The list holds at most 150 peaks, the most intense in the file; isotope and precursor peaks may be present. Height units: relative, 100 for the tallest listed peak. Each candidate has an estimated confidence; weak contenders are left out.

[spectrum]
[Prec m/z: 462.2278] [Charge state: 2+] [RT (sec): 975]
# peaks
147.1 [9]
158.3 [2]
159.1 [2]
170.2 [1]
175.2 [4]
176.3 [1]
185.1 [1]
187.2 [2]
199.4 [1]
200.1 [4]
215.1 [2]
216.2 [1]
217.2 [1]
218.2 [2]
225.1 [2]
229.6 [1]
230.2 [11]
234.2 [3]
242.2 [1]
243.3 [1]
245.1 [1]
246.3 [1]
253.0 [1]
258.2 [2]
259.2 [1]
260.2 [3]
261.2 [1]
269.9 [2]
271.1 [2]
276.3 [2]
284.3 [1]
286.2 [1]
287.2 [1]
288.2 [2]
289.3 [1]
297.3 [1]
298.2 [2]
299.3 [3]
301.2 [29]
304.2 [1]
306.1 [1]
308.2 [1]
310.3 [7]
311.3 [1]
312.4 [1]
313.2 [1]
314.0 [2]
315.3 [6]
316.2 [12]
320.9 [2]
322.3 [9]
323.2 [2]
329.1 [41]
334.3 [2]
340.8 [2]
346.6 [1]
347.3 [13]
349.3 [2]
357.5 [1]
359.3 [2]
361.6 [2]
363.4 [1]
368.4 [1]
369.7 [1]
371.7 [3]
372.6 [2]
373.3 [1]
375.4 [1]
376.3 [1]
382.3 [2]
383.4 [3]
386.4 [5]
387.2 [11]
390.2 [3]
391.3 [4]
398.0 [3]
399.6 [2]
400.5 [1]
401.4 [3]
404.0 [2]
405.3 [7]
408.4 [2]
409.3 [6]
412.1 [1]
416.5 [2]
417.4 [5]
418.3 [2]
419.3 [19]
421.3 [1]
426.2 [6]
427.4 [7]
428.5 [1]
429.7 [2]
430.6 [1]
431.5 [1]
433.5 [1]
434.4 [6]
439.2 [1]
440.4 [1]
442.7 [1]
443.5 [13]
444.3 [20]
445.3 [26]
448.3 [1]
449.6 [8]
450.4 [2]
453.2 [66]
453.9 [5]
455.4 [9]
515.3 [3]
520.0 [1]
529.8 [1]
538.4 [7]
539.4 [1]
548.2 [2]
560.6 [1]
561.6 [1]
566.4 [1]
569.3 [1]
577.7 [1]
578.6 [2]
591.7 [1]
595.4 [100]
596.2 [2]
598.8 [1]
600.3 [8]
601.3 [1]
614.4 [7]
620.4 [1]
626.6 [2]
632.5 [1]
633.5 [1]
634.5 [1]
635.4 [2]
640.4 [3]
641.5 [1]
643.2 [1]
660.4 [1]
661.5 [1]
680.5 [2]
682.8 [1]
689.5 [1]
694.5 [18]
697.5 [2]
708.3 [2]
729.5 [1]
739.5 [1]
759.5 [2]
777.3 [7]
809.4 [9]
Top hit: GGDVGEVYK
Confidence in the match: very high, 99%
Mods: none
Chemical formula: C40H62N10O15
Precursor mass error: +1.6 ppm
Intensity explained: 43%
Bond coverage: 7 of 8
Precursor neutral mass: 922.441 Da
Order not shown by the fragments: none
Peaks accounted for: y1 = 147.1, y2 = 310.3, y3 = 409.3, y4 = 538.4, y5 = 595.4, y5++ = 298.2, y6 = 694.5, y7 = 809.4, y7++ = 405.3, b3 = 230.2, b4 = 329.1, b5 = 386.4, b6 = 515.3, b7 = 614.4, y3-H2O = 391.3, parent-H2O++ = 453.2, y4 isotope = 539.4, y5 isotope = 596.2

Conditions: The sample comes from Magallana gigas. Sample conditions: material: gill mitochondria. Proteins were digested with trypsin. The data were collected using CID fragmentation. The fragment scans are low resolution (about ±0.5 m/z).